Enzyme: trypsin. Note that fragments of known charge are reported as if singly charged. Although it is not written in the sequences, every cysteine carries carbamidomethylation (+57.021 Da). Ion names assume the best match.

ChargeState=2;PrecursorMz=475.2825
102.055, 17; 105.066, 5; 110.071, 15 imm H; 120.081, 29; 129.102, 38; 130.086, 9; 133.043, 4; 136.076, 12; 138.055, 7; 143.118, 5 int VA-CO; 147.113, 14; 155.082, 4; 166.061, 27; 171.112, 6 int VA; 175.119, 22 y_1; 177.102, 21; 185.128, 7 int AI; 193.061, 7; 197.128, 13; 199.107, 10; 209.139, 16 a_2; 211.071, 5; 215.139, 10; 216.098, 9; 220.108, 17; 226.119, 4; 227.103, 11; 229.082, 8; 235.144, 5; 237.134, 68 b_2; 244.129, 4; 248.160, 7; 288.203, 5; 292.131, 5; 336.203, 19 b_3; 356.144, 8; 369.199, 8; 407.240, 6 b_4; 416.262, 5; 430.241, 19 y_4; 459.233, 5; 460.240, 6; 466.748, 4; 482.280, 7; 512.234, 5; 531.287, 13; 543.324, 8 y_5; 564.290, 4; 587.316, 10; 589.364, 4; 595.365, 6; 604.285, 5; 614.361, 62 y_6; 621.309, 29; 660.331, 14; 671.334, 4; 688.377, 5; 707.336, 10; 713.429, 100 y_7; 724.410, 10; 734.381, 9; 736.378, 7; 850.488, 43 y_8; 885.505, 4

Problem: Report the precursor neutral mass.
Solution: (m/z − 1.00728) × 2 = 948.550 Da.

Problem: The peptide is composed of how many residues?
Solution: 9 residues in total.

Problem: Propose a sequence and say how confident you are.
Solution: VHVAIPASR, firm

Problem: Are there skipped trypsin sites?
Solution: None were missed.

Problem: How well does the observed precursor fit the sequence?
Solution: Since the calculated m/z is 475.2825, the error works out to -0.1 ppm.